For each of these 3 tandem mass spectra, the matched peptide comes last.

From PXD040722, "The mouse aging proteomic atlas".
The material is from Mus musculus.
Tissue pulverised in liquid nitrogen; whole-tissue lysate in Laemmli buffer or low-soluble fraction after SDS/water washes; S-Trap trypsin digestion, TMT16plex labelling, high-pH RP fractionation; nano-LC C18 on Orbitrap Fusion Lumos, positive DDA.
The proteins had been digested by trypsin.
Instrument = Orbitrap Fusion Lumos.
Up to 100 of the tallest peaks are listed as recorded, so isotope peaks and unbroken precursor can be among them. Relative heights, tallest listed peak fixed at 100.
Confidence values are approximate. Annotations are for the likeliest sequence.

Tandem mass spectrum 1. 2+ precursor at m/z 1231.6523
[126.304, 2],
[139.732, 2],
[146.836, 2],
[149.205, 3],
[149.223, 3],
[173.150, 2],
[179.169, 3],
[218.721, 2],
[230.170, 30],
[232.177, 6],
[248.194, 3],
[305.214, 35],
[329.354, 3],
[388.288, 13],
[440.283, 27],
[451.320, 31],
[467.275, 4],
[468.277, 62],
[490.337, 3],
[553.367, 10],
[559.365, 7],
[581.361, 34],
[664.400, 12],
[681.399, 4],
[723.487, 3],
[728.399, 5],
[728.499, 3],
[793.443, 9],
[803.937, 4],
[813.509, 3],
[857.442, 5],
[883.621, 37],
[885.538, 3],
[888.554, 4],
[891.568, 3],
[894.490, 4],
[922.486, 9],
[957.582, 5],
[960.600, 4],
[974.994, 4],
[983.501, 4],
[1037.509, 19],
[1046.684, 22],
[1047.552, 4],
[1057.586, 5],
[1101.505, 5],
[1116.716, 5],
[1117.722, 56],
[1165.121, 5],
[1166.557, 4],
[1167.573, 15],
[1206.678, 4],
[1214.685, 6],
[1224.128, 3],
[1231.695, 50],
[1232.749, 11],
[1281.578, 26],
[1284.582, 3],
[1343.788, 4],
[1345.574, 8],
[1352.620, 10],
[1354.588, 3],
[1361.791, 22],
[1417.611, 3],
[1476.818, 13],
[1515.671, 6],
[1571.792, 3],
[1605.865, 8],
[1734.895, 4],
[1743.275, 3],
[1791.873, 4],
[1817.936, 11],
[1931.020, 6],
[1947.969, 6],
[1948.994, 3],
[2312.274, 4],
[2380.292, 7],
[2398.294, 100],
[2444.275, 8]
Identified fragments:
451.320,y1 +K[TMTpro]
883.621,y2 +K[TMTpro]
1046.684,y3 +Y
1117.722,y4 +A
1361.791,y6 +ED
681.399,y6²⁺
1476.818,y7 +D
1605.865,y8 +E
1734.895,y9 +E
468.277,b1 +[TMTpro]-Y
581.361,b2 +L
728.399,b3 +M[Oxidation]
857.442,b4 +E
1101.505,b6 +ED
1345.574,b8 +ED
1343.788,y6-H2O
1817.936,y10-CH4SO
1931.020,y11-CH4SO
664.400,b3-CH4SO
793.443,b4-CH4SO
922.486,b5-CH4SO
1037.509,b6-CH4SO
1166.557,b7-CH4SO
1281.578,b8-CH4SO
1352.620,b9-CH4SO
1515.671,b10-CH4SO
440.283,a1
553.367,a2
305.214,intact tag
Top hit: [TMTpro]-YLM[Oxidation]EEDEDAYK[TMTpro]K[TMTpro]
Confidence: 99%
Modified residues: a TMTpro tag on the N-terminus, oxidation on M3, a TMTpro tag on K11 and a TMTpro tag on K12
Precursor error: +1.3 ppm
Bonds covered: 10 of 11
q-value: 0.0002

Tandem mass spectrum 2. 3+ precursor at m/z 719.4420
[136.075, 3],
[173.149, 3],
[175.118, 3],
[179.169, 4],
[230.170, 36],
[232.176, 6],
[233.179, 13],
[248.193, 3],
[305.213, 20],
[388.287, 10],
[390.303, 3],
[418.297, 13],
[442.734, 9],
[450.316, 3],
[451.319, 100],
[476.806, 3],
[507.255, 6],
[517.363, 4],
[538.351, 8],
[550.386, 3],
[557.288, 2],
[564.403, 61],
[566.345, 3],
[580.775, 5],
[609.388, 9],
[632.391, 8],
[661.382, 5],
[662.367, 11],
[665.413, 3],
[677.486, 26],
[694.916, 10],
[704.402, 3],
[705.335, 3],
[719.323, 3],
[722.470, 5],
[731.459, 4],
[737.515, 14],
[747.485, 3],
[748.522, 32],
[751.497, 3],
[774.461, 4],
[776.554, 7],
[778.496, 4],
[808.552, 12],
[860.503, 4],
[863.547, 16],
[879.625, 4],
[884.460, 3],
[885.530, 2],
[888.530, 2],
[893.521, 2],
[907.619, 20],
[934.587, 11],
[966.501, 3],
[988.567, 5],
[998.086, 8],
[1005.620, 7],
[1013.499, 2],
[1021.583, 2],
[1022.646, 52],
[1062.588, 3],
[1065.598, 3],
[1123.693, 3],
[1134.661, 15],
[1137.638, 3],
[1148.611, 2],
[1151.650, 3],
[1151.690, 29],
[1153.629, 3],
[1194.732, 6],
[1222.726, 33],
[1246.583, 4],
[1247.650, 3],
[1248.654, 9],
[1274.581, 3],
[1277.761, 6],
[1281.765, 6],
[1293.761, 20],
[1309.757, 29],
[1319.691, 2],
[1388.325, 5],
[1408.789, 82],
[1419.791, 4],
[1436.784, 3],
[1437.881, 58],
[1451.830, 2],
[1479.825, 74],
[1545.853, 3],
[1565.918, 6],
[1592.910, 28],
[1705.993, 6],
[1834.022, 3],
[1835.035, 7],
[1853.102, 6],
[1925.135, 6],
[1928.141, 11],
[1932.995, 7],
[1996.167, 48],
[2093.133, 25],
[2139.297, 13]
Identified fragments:
451.319,y1 +K[TMTpro]
564.403,y2 +L
677.486,y3 +L
748.522,y4 +A
863.547,y5 +D
934.587,y6 +A
1005.620,y7 +A
1134.661,y8 +E
1419.791,y11 +AVD
737.515,b1 +[TMTpro]-K[TMTpro]
808.552,b2 +A
907.619,b3 +V
1022.646,b4 +D
1151.690,b5 +E
1222.726,b6 +A
1293.761,b7 +A
1408.789,b8 +D
1479.825,b9 +A
1592.910,b10 +L
1705.993,b11 +L
879.625,a3
1123.693,a5
1194.732,a6
1451.830,a9
305.213,intact tag
Top hit: [TMTpro]-K[TMTpro]AVDEAADALLK[TMTpro]
Confidence: 99%
Modified residues: a TMTpro tag on the N-terminus, a TMTpro tag on K1 and a TMTpro tag on K12
Precursor error: +0.4 ppm
Bonds covered: 11 of 11
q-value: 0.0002

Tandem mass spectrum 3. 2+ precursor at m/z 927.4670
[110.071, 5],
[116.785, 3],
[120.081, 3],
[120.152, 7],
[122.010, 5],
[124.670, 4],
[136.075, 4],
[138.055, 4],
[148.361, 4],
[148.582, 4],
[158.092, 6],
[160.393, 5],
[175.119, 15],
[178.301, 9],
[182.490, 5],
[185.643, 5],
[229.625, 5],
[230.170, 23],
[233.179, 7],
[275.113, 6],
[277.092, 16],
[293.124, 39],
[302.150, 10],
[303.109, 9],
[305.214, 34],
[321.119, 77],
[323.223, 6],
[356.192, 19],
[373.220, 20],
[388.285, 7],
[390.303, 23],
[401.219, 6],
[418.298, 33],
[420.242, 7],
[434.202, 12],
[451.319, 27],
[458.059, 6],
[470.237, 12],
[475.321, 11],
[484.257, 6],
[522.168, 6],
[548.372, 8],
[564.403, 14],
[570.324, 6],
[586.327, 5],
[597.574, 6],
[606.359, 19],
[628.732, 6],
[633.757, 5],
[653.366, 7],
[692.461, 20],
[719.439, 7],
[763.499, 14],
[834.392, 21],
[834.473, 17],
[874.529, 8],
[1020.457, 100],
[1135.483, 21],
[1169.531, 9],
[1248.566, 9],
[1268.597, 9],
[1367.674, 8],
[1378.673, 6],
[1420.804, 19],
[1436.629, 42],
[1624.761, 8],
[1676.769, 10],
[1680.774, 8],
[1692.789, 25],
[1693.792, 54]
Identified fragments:
175.119,y1 +R
373.220,y3 +PT
586.327,y5 +VN
834.392,y7 +C[+45.9877]V
1020.457,y9 +GE
1135.483,y10 +D
1248.566,y11 +I
1436.629,y13 +GM
418.298,b1 +[+304.2071]-I
475.321,b2 +G
606.359,b3 +M
719.439,b4 +I
834.473,b5 +D
1169.531,b8 +GEC[+45.9877]
1268.597,b9 +V
1367.674,b10 +V
158.092,y1-NH3
356.192,y3-NH3
470.237,y4-NH3
390.303,a1
302.150,internal-GMI
305.214,intact tag
Top hit: [+304.2071]-IGMIDGEC[+45.9877]VVNPTR
Confidence: 90%